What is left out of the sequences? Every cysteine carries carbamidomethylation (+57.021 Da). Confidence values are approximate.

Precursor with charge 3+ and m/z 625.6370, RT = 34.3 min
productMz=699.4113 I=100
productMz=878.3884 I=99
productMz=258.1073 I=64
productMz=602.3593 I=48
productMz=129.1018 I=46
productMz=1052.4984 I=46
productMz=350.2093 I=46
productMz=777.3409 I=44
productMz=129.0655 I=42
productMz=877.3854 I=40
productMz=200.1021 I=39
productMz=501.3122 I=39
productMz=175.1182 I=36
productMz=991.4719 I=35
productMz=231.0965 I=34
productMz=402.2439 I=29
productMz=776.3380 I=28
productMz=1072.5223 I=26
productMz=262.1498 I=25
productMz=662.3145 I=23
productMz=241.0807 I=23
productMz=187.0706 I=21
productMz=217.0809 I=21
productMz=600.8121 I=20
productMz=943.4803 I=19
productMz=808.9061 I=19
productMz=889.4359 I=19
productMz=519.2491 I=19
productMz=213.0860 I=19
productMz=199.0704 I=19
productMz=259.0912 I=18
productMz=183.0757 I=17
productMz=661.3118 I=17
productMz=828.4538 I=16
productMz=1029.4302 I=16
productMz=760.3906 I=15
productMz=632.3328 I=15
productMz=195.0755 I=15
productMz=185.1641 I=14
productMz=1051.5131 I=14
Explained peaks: y1 (175.1182), y3 (402.2439), y4 (501.3122), y5 (602.3593), y6 (699.4113), y6(2+) (350.2093), y7 (828.4538), y8 (943.4803), y9 (1072.5223), y10(2+) (600.8121), y14(2+) (808.9061), b2 (259.0912), b2-H2O (241.0807), b9-H2O (1029.4302), a2 (231.0965)
Plausible peptides:
* EETSEVKEDEPTVQVR (0.99)
Calculated monoisotopic mass: 1873.8905 Da; Precursor mass error: -0.7 ppm; Intensity explained: 39%; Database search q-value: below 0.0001; From protein: Trichohyalin-like (LOC115580185, A0A671TIU8); Observed mass: 1873.889 Da
Probable second peptide in the scan: AGELTDEEVER (2+), giving b2 (129.0655), b3 (258.1073), y5 (661.3118), y6 (776.3380), y7 (877.3854)

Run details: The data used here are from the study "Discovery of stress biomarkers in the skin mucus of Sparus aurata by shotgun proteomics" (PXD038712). Species of origin: Sparus aurata. The protease here was trypsin. Acquisition instrument: Q Exactive.